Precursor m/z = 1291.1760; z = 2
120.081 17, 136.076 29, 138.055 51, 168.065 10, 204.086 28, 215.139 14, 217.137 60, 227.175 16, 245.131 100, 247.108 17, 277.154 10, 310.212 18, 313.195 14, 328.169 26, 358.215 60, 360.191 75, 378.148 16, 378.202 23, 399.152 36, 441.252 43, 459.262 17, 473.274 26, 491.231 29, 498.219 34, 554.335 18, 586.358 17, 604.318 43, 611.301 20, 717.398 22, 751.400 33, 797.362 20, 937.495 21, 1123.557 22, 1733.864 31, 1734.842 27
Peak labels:
* 751.40 = y6+
* 937.50 = y8+ +SV
* 1123.56 = y10+ +AD
* 1733.86 = y16+
* 245.13 = b2+ +ML
* 358.22 = b3+ +I
* 604.32 = b5-H2O+
* 717.40 = b6-H2O+
* 217.14 = a2+
* 215.14 = int. TI
* 227.18 = int. LI
* 277.15 = int. IY
* 360.19 = int. IYT-H2O
* 378.20 = int. IYT
* 399.15 = int. PDGE
* 498.22 = int. PDGEV
* 611.30 = int. PDGEVI
* 120.08 = imm F
* 136.08 = imm Y
Leading candidate: MLIYTILPDGEVIADSVTFQVEK
Estimated probability: 90%
Modified residues: none
Calculated monoisotopic mass: 2580.3397 Da
Bond coverage: 6 of 22
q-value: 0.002
Taxon: Rattus norvegicus
Precursor neutral mass: 2580.337 Da
Order not fixed by the main ion series: M1-L2, Y4-L7, P8-I13, A14-D15, S16-V17, T18-K23

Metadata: Sample from Rattus norvegicus. Experimental condition: method: nanoLC-MS/MS, data-dependent acquisition, label-free. The protease used was trypsin.